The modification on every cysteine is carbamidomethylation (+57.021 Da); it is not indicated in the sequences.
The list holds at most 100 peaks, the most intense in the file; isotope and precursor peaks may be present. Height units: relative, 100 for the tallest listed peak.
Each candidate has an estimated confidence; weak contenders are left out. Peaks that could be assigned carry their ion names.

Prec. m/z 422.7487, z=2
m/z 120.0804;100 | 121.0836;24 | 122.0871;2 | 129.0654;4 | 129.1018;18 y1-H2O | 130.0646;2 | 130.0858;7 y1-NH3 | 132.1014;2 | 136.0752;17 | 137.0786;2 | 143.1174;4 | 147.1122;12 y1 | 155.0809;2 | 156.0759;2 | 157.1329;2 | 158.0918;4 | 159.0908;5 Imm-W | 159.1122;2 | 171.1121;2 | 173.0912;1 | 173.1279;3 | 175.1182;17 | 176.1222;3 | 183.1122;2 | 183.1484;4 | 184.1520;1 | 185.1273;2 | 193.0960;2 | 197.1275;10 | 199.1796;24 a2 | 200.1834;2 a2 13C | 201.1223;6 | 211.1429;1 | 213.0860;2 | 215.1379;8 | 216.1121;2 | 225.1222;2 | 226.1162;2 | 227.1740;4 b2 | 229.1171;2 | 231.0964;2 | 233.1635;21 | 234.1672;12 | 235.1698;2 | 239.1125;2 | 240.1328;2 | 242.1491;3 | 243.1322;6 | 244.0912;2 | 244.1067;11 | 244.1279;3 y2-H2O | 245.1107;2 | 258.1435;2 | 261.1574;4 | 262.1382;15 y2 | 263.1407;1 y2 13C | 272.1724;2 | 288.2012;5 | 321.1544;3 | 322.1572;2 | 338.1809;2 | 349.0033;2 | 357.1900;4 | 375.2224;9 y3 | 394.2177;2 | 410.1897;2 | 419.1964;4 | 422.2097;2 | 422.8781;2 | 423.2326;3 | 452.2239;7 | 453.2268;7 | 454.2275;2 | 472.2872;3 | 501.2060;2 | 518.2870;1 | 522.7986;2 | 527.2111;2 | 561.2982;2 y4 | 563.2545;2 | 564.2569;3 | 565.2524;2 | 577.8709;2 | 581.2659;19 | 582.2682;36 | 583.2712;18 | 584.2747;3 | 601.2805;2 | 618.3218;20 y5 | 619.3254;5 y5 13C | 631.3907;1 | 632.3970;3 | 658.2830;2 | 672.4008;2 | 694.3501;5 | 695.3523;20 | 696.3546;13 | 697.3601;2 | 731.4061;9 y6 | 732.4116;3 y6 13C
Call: IIGWLDK
How sure: 0.99
Molecular formula: C41H65N9O10
Mass error: -3.1 ppm
Intensity explained: 22%
Bonds covered: 6 of 6
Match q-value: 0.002
From protein: Myosin-4 (Myh4, Q5SX39)
Protein positions: 593-599
Protein's organism: Mus musculus
Precursor neutral mass: 843.483 Da
Order taken from the database: none

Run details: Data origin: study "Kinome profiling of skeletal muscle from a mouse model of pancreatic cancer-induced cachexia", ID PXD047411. The sample material stems from Mus musculus. Sample conditions: strain: C57BL/6J; material: quadriceps muscle; extract: multiplexed kinase inhibitor bead enrichment. Proteolytic enzyme: trypsin. Fragmentation was carried out by HCD, with Q Exactive HF as the instrument.